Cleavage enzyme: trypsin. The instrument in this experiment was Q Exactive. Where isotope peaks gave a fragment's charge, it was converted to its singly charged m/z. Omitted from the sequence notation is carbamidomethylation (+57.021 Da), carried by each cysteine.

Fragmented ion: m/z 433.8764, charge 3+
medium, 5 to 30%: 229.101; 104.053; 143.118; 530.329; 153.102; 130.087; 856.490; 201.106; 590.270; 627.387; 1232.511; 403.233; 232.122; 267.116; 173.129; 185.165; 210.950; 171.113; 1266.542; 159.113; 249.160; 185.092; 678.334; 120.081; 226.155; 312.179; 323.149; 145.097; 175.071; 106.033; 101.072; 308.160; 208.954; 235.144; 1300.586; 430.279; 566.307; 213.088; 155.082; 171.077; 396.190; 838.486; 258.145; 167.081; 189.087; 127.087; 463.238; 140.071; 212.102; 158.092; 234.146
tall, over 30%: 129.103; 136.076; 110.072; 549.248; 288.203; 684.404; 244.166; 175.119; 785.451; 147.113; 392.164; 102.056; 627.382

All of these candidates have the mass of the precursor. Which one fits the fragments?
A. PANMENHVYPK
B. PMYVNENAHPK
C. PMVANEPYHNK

Choice B (PMYVNENAHPK). In terms of matched b and y ions, the counts are 2 for A, 5 for B and 2 for C.

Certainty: almost certain, 99%
Identified fragments:
m/z 102.056: immonium E
m/z 104.053: immonium M
m/z 110.072: immonium H
m/z 129.103: y1-18
m/z 130.087: y1-17
m/z 136.076: immonium Y
m/z 147.113: y1
m/z 201.106: a2
m/z 226.155: y2-18
m/z 229.101: b2
m/z 244.166: y2
m/z 323.149: int(NAH)
m/z 392.164: b3
m/z 396.190: y7-18(2+)
m/z 566.307: y5